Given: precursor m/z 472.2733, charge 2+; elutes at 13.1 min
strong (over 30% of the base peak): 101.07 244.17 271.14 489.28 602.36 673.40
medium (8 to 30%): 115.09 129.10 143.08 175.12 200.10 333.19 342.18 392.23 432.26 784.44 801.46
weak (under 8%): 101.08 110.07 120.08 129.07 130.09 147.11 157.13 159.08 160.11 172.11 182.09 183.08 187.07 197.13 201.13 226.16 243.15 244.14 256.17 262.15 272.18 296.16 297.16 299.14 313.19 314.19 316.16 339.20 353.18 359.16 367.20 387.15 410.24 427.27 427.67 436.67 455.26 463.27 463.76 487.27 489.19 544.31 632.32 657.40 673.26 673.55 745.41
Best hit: AAQALGVASR (0.99)
Chemical formula: C39H70N14O13
Error: +7.8 ppm
Explained intensity: 73%
Bond coverage: 8 of 9
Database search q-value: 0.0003
Protein: Glycosyltransferase (C3Y92_20040, A0A4V0YRF1)
Location: 234-243
Observed mass: 942.532 Da
What each peak is: 101.07: imm(Q), 115.09: a2, 143.08: b2, 159.08: AS internal, 172.11: AQ-CO internal, 175.12: y1, 200.10: AQ internal, 243.15: a3, 262.15: y2, 271.14: b3, 313.19: QAL internal, 314.19: a4, 316.16: y3-NH3, 333.19: y3, 342.18: b4, 392.23: y8-H2O++, 427.27: a5, 432.26: y4, 455.26: b5, 463.27: precursor-H2O++, 489.28: y5, 602.36: y6, 673.40: y7, 784.44: y8-NH3, 801.46: y8

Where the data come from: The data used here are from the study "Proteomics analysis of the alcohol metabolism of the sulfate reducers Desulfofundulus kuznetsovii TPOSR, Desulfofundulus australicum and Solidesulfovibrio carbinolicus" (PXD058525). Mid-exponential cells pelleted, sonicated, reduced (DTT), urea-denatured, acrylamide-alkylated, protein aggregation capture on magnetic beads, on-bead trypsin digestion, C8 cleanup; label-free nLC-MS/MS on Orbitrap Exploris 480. Sample conditions: material: cells; genotype: wild type; treatment: electron donor: methanol; dose: 20 mM; medium: sulfate basal medium with cobalt and vitamin B12; time: mid-exponential phase. Digestion protease: trypsin. Setup: Orbitrap Exploris 480, HCD.